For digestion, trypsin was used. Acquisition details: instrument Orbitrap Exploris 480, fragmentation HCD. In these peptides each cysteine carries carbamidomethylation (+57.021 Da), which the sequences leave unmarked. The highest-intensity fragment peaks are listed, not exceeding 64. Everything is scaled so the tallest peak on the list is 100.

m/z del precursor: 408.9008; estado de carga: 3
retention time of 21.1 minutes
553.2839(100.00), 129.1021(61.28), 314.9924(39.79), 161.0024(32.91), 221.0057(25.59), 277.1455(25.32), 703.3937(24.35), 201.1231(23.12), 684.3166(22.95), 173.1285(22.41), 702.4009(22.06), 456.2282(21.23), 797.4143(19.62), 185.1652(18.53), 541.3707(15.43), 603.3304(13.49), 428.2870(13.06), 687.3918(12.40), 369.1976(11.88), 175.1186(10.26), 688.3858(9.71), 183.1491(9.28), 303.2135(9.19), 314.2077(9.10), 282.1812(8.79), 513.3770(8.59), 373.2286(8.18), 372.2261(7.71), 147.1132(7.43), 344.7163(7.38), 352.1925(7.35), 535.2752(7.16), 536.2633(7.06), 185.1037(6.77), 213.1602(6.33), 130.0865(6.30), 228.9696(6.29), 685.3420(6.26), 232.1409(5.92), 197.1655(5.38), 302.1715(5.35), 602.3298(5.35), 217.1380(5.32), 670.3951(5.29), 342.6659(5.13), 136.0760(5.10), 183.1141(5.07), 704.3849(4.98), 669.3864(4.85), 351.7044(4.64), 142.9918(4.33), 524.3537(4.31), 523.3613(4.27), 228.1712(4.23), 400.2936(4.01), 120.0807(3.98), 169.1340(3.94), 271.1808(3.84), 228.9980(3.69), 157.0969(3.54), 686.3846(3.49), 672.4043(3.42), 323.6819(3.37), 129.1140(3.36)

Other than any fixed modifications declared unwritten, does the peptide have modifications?
None.

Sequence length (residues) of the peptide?
Number of residues: 11.

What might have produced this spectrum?
KVTVIMPSHGR - secure

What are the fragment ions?
y(5) at 553.28, y(5)++ at 277.15, y(6) at 684.32, y(4) at 456.23, y(7) at 797.41, b(5) at 541.37, b(4) at 428.29, y(3) at 369.20, y(1) at 175.12, int. TVI at 314.21, a(5) at 513.38, y(5)-H2O at 535.28, y(5)-NH3 at 536.26, y(3)++ at 185.10, y(2) at 232.14, y(6)++ at 342.67, b(5)-H2O at 523.36, b(2) at 228.17, a(4) at 400.29, b(6) at 672.40, immonium R at 129.11